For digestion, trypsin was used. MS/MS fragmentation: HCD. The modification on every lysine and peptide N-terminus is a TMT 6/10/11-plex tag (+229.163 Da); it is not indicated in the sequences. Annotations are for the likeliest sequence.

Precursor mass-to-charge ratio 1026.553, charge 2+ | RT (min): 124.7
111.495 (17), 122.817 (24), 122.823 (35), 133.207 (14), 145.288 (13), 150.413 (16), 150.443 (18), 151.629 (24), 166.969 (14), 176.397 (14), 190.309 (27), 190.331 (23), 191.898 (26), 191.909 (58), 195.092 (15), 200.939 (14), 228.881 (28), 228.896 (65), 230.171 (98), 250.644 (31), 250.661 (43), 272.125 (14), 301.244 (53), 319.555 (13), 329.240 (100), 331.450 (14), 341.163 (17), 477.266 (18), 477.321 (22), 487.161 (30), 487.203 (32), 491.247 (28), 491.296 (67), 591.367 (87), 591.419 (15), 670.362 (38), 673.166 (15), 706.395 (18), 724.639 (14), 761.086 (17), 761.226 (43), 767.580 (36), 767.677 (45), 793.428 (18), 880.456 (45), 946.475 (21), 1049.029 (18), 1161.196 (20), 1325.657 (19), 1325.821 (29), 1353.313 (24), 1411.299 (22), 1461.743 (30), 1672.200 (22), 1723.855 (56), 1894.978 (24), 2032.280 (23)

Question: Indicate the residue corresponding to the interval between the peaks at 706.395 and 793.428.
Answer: A difference of 87.033 is observed; it matches serine (S), residue mass 87.032.

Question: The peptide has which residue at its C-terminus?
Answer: That is lysine (K).

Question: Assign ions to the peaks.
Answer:
mz,ion
477.32,y2
591.37,y3
706.40,y4
793.43,y5
880.46,y6
1723.86,y13
329.24,b1
670.36,b4
946.48,b6
1461.74,b11
301.24,a1
230.17,whole tag

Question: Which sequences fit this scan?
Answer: VPEDFEIISSN[+0.9840]NTK
Estimated confidence: 99%

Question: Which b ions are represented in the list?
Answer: b1, b4, b6 and b11.